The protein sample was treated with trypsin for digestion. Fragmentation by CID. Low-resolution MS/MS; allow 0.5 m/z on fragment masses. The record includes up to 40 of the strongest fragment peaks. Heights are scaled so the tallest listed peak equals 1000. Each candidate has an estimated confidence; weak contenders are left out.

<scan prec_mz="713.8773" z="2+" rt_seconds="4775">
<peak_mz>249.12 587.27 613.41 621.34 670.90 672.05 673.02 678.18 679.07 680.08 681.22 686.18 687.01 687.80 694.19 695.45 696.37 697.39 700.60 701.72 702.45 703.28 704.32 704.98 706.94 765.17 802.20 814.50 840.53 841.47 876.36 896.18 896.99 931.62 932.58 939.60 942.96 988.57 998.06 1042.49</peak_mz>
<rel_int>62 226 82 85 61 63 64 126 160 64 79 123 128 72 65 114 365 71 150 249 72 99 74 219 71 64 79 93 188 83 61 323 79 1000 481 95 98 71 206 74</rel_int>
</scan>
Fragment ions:
y4	587.27
p-H2O++	704.98
b8	840.53
y5	700.60
y7	814.50
b8 M+1	841.47
b5	613.41
y9	1042.49
First choice: VWVLDGGLPEWR
Reliability: high, 90%
Not ruled out: none
Formula: C68H99N17O17 | Bond coverage: 4 of 11 | Measured neutral mass: 1425.740 Da | Residues whose order the peaks leave open: V1-V3, L4-D5, P9-R12